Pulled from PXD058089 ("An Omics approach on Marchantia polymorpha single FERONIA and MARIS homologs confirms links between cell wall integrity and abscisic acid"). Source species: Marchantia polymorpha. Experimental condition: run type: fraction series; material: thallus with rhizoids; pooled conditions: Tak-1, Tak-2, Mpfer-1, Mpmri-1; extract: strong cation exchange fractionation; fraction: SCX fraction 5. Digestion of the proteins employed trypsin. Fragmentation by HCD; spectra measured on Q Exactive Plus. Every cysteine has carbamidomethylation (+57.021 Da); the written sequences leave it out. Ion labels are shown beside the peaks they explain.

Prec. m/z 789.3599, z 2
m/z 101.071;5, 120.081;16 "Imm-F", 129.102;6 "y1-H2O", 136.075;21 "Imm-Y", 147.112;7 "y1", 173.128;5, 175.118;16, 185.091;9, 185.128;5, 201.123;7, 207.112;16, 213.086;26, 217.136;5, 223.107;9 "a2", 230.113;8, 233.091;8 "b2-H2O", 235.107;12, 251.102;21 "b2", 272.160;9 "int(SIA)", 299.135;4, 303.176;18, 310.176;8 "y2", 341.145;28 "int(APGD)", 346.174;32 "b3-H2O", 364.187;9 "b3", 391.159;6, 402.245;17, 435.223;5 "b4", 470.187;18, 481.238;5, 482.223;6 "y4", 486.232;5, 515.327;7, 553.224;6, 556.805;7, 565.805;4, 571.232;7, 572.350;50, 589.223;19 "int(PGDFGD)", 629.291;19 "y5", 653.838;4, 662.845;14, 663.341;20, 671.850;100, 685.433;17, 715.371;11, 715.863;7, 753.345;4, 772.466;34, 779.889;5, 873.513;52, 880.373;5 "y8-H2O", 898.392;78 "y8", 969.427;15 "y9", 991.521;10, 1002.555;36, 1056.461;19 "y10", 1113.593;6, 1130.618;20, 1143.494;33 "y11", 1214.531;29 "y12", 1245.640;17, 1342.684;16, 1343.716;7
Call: YSIASSAPGDFGDYK [99%]
Modified residues: none
Mass error: +0.4 ppm
Backbone bonds with an ion: 10 of 14
Termini: one end was not made by the enzyme
Order not shown by the fragments: Y1-S2, P8-D10, G12-D13